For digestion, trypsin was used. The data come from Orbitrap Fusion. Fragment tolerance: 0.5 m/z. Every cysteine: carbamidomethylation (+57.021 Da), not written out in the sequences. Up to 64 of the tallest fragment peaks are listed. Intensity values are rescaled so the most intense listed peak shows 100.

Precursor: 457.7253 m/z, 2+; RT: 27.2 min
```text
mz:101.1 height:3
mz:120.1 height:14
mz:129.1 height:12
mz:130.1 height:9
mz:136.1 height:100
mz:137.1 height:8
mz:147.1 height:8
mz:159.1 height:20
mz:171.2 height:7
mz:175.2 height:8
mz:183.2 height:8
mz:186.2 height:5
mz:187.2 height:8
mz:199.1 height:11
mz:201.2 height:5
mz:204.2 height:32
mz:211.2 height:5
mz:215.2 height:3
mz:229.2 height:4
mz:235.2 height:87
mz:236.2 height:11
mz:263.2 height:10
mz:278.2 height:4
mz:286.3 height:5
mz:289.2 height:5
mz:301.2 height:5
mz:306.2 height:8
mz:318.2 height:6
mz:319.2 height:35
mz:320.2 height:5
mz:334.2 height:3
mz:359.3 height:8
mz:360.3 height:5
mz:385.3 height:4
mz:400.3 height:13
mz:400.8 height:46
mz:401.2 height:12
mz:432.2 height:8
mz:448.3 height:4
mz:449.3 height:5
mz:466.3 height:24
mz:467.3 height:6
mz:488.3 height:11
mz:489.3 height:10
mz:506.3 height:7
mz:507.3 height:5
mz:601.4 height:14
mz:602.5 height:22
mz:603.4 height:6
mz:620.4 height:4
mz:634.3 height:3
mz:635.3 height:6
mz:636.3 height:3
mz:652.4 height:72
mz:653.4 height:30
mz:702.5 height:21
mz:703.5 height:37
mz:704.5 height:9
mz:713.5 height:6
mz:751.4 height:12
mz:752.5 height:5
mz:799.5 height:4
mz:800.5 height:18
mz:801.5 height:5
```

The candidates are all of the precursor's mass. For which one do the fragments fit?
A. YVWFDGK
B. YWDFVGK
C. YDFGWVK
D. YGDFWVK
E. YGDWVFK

A - YVWFDGK. The b and y ion matches total 8 for A, 3 for B, 6 for C, 3 for D and 2 for E.

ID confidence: 99%
Labelled peaks:
F immonium 120.1
y1-H2O 129.1
y1 147.1
W immonium 159.1
y2-H2O 186.2
y2-NH3 187.2
y2 204.2
a2 235.2
b2 263.2
y3-H2O 301.2
y3 319.2
y4-H2O 448.3
y4 466.3
y4 isotope 467.3
y5-H2O 634.3
y5-NH3 635.3
y5 652.4
y5 isotope 653.4
y6 751.4
y6 isotope 752.5